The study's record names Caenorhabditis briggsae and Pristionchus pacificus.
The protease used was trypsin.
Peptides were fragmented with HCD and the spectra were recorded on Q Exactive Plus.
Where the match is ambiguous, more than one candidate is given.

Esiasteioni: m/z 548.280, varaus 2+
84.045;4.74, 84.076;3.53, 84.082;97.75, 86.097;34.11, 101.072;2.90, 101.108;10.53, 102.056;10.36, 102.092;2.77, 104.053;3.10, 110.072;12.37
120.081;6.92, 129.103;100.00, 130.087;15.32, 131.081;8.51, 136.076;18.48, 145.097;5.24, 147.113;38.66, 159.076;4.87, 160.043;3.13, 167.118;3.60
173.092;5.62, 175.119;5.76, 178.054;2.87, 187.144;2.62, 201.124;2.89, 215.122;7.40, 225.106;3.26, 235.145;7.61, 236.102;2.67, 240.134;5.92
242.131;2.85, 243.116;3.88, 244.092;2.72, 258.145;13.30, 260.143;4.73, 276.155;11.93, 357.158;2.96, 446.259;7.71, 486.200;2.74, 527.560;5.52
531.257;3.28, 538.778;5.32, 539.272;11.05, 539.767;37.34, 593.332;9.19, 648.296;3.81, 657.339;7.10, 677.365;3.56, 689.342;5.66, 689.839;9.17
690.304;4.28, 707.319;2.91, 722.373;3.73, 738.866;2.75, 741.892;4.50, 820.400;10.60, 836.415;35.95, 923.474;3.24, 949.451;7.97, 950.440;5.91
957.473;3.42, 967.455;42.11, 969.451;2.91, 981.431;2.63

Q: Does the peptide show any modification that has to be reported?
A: No, there is none to report.

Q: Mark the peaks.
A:
147.113 → y(1)+
276.155 → y(2)+
446.259 → y(4)+
593.332 → y(5)+
722.373 → y(6)+
836.415 → y(7)+
967.455 → y(8)+
260.143 → b(2)+
707.319 → b(6)+
820.400 → b(7)+
949.451 → b(8)+
129.103 → y(1)-H2O+
130.087 → y(1)-NH3+
258.145 → y(2)-H2O+
215.122 → y(4)-NH3++
242.131 → b(2)-H2O+
243.116 → b(2)-NH3+
357.158 → b(3)-NH3+
486.200 → b(4)-NH3+
101.108 → a(1)+
539.272 → precursor-H2O++
539.767 → precursor-NH3++
244.092 → internal NE
84.045 → imm(E-H2O)
84.082 → imm(K-NH3)
86.097 → imm(L/I)
102.056 → imm(E)
104.053 → imm(M)
120.081 → imm(F)

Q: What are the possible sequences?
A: KMNEFGLEK
Estimated confidence: 99%

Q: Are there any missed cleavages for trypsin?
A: Missed cleavage count: 1; located after K1.